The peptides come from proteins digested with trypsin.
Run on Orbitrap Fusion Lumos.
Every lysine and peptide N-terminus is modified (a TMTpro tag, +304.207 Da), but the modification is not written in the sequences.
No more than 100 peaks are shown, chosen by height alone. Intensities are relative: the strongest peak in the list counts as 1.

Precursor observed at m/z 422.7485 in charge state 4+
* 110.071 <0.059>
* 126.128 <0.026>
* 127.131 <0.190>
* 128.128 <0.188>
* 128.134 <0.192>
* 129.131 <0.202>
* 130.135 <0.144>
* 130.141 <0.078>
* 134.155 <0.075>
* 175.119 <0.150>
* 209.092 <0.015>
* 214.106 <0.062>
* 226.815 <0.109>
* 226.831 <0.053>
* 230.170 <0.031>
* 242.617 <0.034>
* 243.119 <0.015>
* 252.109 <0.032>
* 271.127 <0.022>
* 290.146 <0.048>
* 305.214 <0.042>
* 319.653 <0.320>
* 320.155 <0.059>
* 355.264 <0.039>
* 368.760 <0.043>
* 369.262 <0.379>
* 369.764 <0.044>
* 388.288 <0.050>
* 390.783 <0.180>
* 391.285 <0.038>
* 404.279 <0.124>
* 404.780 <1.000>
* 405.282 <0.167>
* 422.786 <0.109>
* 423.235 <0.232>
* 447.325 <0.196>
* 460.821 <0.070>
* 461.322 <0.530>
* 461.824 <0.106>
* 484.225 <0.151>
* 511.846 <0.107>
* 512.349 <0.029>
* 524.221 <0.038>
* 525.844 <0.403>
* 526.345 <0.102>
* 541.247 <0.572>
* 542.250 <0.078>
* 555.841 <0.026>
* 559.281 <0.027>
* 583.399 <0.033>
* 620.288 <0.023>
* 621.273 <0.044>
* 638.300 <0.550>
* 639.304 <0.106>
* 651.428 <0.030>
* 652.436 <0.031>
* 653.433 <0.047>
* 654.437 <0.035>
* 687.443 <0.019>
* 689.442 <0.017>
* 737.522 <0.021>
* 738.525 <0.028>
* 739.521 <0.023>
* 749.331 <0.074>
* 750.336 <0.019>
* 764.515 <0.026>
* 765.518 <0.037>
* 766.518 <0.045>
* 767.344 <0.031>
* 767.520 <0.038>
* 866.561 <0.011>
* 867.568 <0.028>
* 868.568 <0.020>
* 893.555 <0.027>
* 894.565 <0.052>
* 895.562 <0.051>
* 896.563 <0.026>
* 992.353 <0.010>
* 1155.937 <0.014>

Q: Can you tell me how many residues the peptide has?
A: 10 amino acid residues.

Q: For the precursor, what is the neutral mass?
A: 1686.965 Da, from (m/z − 1.00728) × 4.

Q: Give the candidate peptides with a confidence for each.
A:
1) KALEPGGHDR | high, 99%

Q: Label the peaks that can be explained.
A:
110.07 immonium H
126.13 reporter
127.13 reporter
128.13 reporter
128.13 reporter
129.13 reporter
130.14 reporter
130.14 reporter
134.16 reporter
175.12 y1
214.11 y3^2
242.62 y4^2
243.12 y4^2 iso1
252.11 int GGH
271.13 y5^2
290.15 y2
305.21 cleaved tag
319.65 y6^2
320.16 y6^2 iso1
369.26 b1^2
369.76 b1^2 iso1
404.78 b2^2
405.28 b2^2 iso1
461.32 b3^2
461.82 b3^2 iso1
484.23 y4
524.22 y5-NH3
525.84 b4^2
526.35 b4^2 iso1
541.25 y5
542.25 y5 iso1
620.29 y6-H2O
621.27 y6-NH3
638.30 y6
639.30 y6 iso1
737.52 b1
749.33 y7-H2O
750.34 y7-H2O iso1
767.34 y7

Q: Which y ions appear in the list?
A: y1, y2, y3, y4, y5, y6 and y7.

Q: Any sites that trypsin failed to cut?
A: Missed cleavage count: 1; located after K1.